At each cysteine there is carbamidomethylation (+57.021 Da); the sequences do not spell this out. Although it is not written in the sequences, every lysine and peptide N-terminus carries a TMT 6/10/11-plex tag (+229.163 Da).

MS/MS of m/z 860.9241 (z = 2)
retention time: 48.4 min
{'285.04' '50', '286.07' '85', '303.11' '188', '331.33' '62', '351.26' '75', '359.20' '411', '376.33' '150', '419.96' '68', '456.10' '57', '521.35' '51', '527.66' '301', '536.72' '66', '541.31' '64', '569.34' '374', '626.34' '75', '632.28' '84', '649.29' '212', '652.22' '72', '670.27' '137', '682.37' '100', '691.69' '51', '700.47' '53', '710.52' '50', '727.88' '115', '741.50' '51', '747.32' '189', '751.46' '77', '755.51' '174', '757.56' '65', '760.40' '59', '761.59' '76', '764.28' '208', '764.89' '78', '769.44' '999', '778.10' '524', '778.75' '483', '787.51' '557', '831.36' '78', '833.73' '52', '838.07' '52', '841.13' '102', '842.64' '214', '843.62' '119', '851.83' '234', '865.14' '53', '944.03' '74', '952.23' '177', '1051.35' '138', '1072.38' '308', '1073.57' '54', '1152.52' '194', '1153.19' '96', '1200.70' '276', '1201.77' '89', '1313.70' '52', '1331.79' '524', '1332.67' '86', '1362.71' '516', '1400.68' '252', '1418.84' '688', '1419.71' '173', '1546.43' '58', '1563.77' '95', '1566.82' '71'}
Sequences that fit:
1. EPITVSSEQMSHF	confident
Modifications: only the fixed ones | Elemental formula: C72[13C]4H118N17[15N]O25S | Calculated monoisotopic mass: 1719.8341 Da | Explained intensity: 65% | Species: Mus musculus | Measured neutral mass: 1719.834 Da
Peak identities: y2+ (303.11) | y4+ (521.35) | y5+ (649.29) | y6+ (778.10) | y7+ (865.14) | y8+ (952.23) | y9+ (1051.35) | y10+ (1152.52) | y12+ (1362.71) | b1+ (359.20) | b2+ (456.10) | b3+ (569.34) | b4+ (670.27) | b5+ (769.44) | b8+ (1072.38) | b9+ (1200.70) | b10+ (1331.79) | b11+ (1418.84) | y2-H2O+ (285.04) | y2-NH3+ (286.07) | y5-NH3+ (632.28) | y6-H2O+ (760.40) | b4-H2O+ (652.22) | b5-H2O+ (751.46) | b10-H2O+ (1313.70) | b11-H2O+ (1400.68) | a1+ (331.33) | a3+ (541.31) | a5+ (741.50) | parent-H2O++ (851.83) | b8+ 13C (1073.57) | b9+ 13C (1201.77) | b10+ 13C (1332.67) | b11+ 13C (1419.71)

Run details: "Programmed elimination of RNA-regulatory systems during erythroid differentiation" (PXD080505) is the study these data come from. Species in the dataset: Homo sapiens and Mus musculus. Sorted reticulocytes lysed in urea, reduced/alkylated, chloroform-methanol precipitated, Trypsin/LysC digested, TMT labeled, pooled, basic pH reversed-phase fractionated (12 fractions), nanoLC on Accucore C18, Orbitrap Lumos/Ascend with FAIMS in SPS-MS3 mode. Protein cleavage by trypsin. Spectra were acquired by CID fragmentation. The fragment scans are low resolution (about ±0.5 m/z).